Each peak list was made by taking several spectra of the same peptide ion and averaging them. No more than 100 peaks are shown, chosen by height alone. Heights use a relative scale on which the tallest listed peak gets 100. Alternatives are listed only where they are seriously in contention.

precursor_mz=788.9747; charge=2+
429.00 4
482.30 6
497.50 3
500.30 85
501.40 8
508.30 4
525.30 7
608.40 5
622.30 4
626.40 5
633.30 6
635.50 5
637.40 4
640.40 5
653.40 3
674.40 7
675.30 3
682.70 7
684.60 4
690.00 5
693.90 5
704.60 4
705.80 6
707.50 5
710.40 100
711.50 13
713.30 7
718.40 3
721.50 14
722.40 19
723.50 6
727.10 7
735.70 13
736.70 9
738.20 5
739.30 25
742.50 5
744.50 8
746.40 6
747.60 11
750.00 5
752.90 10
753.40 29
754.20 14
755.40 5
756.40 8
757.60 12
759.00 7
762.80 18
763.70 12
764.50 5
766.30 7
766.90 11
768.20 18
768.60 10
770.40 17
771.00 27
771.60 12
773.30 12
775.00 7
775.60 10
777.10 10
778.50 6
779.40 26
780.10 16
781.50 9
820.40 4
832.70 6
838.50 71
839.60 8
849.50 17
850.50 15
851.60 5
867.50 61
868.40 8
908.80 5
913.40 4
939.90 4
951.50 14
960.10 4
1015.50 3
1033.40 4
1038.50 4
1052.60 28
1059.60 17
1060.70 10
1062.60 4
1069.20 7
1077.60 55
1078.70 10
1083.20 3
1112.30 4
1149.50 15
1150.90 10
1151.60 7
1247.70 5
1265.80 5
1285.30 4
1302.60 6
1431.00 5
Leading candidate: VIVNVTLGAPLPQQK, 0.99
Modifications: none
Formula: C72H125N19O20
Organism: Schizosaccharomyces pombe
Order taken from the database: V1-V3, P10-L11, P12-K15
Identified fragments: [(482.30, "y4-H2O"), (500.30, "y4"), (501.40, "y4 iso1"), (508.30, "b5-NH3"), (525.30, "b5"), (608.40, "b6-H2O"), (626.40, "b6"), (633.30, "y12²⁺"), (710.40, "y6"), (711.50, "y6 iso1"), (721.50, "b7-H2O"), (722.40, "b7-NH3"), (723.50, "b7-NH3 iso1"), (739.30, "b7 or y14²⁺"), (778.50, "b8-H2O"), (779.40, "b8-NH3"), (780.10, "p-H2O²⁺"), (781.50, "y7"), (820.40, "y8-H2O"), (838.50, "y8"), (849.50, "b9-H2O"), (867.50, "b9"), (868.40, "b9 iso1"), (951.50, "y9"), (1052.60, "y10"), (1059.60, "b11-H2O"), (1060.70, "b11-H2O iso1"), (1077.60, "b11"), (1078.70, "b11 iso1"), (1151.60, "y11"), (1247.70, "y12-H2O")]

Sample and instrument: This one is from Schizosaccharomyces pombe. MS/MS fragmentation: CID. Fragment tolerance: 0.5 m/z.